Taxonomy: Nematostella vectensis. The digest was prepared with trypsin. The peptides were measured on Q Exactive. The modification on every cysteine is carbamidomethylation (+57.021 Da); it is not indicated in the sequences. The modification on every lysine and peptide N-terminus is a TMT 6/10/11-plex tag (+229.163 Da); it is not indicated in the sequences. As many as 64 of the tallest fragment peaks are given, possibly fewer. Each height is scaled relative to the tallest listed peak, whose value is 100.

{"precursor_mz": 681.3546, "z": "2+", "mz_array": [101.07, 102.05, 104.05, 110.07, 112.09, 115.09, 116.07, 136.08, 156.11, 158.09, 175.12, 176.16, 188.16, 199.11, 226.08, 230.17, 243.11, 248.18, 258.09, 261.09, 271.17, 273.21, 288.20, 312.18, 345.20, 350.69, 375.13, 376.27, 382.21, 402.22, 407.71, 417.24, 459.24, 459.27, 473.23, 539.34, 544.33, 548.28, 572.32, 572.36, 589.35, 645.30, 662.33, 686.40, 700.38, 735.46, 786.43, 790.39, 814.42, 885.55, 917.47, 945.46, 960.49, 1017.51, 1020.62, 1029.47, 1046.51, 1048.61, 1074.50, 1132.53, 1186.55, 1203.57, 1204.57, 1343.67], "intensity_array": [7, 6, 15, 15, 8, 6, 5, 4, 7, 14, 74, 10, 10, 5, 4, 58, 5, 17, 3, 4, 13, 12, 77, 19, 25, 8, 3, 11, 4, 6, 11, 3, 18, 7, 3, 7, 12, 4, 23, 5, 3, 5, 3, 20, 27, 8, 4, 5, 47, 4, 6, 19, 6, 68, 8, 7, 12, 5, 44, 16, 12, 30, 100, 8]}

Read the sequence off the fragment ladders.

In neutral form, the 2+ precursor at m/z 681.3546 has a mass of 1360.695 Da.

Reading from the C-terminal end, the y series starts at water plus a proton (19.018):
y1 175.12: +156.10 = R
y2 288.20: +113.08 = L/I
y3 417.24: +129.04 = E
y4 548.28: +131.04 = M
y5 662.33: +114.05 = N
y6 790.39: +128.06 = Q
y8 960.49: +170.10 = perhaps A + V, or G + L/I (order unknown)
y9 1017.51: +57.02 = G
The gap from the last y ion to the whole peptide (MH+) is 344.19, which corresponds to D with the terminal +229.16

Reading from the N-terminal end, the b series starts at a proton (1.007):
b1 345.20: +344.19 = D with the terminal +229.16
b2 402.22: +57.02 = G
b3 459.24: +57.02 = G
b4 572.32: +113.08 = L/I
b5 700.38: +128.06 = Q
b6 814.42: +114.04 = N
b7 945.46: +131.04 = M
b8 1074.50: +129.04 = E
The gap from the last b ion to the whole peptide (MH+, less water) is 269.19, which corresponds to perhaps L/I + R (order unknown)

It matches DGGLQNMEIR, which is 1360.697 Da by calculation. The ladders do not distinguish L from I.

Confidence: 0.99
Fragment assignments:
immonium Q 101.07
immonium E 102.05
immonium M 104.05
immonium R-NH3 112.09
y1-NH3 158.09
y1 175.12
intact tag 230.17
int(QN) 243.11
int(ME) 261.09
y2-NH3 271.17
y2 288.20
b1 345.20
int(NME) 375.13
b2 402.22
y3 417.24
b3 459.24
a4 544.33
y4 548.28
b4 572.32
y5-NH3 645.30
y5 662.33
b5 700.38
a6 786.43
y6 790.39
b6 814.42
a7 917.47
b7 945.46
y8 960.49
y9 1017.51
a8 1046.51
b8 1074.50